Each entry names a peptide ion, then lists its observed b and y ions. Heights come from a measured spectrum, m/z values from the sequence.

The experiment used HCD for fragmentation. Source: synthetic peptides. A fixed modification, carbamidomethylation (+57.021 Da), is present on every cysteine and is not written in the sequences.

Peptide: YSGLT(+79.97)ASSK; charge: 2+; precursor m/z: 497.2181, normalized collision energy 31
147.113 : 0.200 <y1>
234.145 : 0.230 <y2>
251.103 : 0.570 <b2>
308.124 : 0.090 <b3>
321.177 : 0.420 <y3>
343.660 : 0.060 <y6^2>
392.214 : 0.420 <y4>
415.686 : 0.090 <y8^2>
573.228 : 0.090 <y5>
686.312 : 0.040 <y6>
743.333 : 0.820 <y7>
830.366 : 1.000 <y8>

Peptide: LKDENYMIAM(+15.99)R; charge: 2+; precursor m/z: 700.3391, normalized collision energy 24
242.186 : 0.333 <b2>
393.191 : 0.333 <y3>
506.276 : 0.167 <y4>
637.316 : 0.333 <y5>
643.797 : 0.500 <y10^2>
800.379 : 0.167 <y6>
914.422 : 0.167 <y7>
1007.487 : 0.167 <b8>
1158.492 : 1.000 <y9>

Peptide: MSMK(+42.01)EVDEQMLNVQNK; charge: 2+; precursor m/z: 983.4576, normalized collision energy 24
261.156 : 0.250 <y2>
389.214 : 0.560 <y3>
488.283 : 0.450 <y4>
520.226 : 0.450 <b4>
602.326 : 0.850 <y5>
649.268 : 0.530 <b5>
715.410 : 0.460 <y6>
748.337 : 0.230 <b6>
846.450 : 0.490 <y7>
863.364 : 0.160 <b7>
874.421 : 0.250 <y14^2>
1103.551 : 0.150 <y9>
1218.578 : 1.000 <y10>
1317.647 : 0.880 <y11>
1364.589 : 0.140 <b11>
1446.689 : 0.880 <y12>
1577.701 : 0.230 <b13>

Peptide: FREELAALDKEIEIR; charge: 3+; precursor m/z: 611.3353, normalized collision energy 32
175.119 : 0.200 <y1>
288.203 : 0.670 <y2>
304.177 : 0.030 <b2>
338.177 : 0.030 <b5^2>
373.695 : 0.100 <b6^2>
394.237 : 0.360 <y6^2>
409.214 : 0.080 <b7^2>
417.246 : 0.200 <y3>
433.219 : 0.020 <b3>
451.751 : 0.200 <y7^2>
508.293 : 0.120 <y8^2>
523.269 : 0.020 <b9^2>
530.330 : 0.560 <y4>
543.811 : 0.110 <y9^2>
562.262 : 0.140 <b4>
579.330 : 0.050 <y10^2>
587.317 : 0.040 <b10^2>
635.872 : 0.040 <y11^2>
651.838 : 0.320 <b11^2>
659.372 : 1.000 <y5>
675.346 : 0.240 <b5>
700.393 : 0.040 <y12^2>
708.380 : 0.060 <b12^2>
746.383 : 0.520 <b6>
764.914 : 0.060 <y13^2>
772.901 : 0.130 <b13^2>
787.467 : 0.350 <y6>
817.420 : 0.960 <b7>
842.965 : 0.050 <y14^2>
902.494 : 0.780 <y7>
930.504 : 0.370 <b8>
1015.578 : 0.160 <y8>
1045.531 : 0.560 <b9>
1086.615 : 0.070 <y9>
1157.652 : 0.020 <y10>
1173.626 : 0.030 <b10>

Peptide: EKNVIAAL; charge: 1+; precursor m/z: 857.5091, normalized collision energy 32
258.145 : 0.510 <b2>
372.188 : 0.580 <b3>
471.256 : 1.000 <b4>
584.340 : 0.580 <b5>
655.377 : 0.490 <b6>
726.414 : 0.580 <b7>

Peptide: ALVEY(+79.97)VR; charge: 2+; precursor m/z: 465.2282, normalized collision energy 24
175.119 : 0.020 <y1>
185.128 : 0.430 <b2>
274.187 : 0.030 <y2>
284.197 : 0.060 <b3>
373.168 : 0.480 <y5^2>
429.710 : 0.060 <y6^2>
517.217 : 0.170 <y3>
646.260 : 0.590 <y4>
745.328 : 1.000 <y5>
858.412 : 0.010 <y6>

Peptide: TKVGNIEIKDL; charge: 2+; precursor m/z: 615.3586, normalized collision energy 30
132.102 : 0.114 <y1>
230.150 : 1.000 <b2>
247.129 : 0.286 <y2>
329.218 : 0.486 <b3>
375.224 : 0.628 <y3>
386.240 : 0.029 <b4>
488.308 : 0.286 <y4>
492.298 : 0.057 <b9^2>
500.283 : 0.086 <b5>
549.811 : 0.628 <b10^2>
564.835 : 0.171 <y10^2>
613.367 : 0.171 <b6>
617.350 : 0.171 <y5>
730.435 : 0.057 <y6>
742.409 : 0.257 <b7>
844.477 : 0.086 <y7>
855.493 : 0.457 <b8>
901.499 : 0.457 <y8>
983.588 : 0.114 <b9>
1000.567 : 0.829 <y9>

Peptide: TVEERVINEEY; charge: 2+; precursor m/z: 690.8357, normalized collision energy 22
182.081 : 0.440 <y1>
201.123 : 0.490 <b2>
311.124 : 0.190 <y2>
330.166 : 0.070 <b3>
440.166 : 0.080 <y3>
459.209 : 0.020 <b4>
471.256 : 0.070 <b8^2>
526.256 : 0.020 <y8^2>
535.777 : 0.370 <b9^2>
554.209 : 0.210 <y4>
600.299 : 0.410 <b10^2>
615.310 : 0.090 <b5>
667.293 : 0.050 <y5>
714.378 : 0.200 <b6>
766.362 : 0.020 <y6>
827.462 : 1.000 <b7>
922.463 : 0.060 <y7>
941.505 : 0.430 <b8>
1051.505 : 0.110 <y8>
1070.548 : 0.700 <b9>
1180.548 : 0.690 <y9>
1199.590 : 0.600 <b10>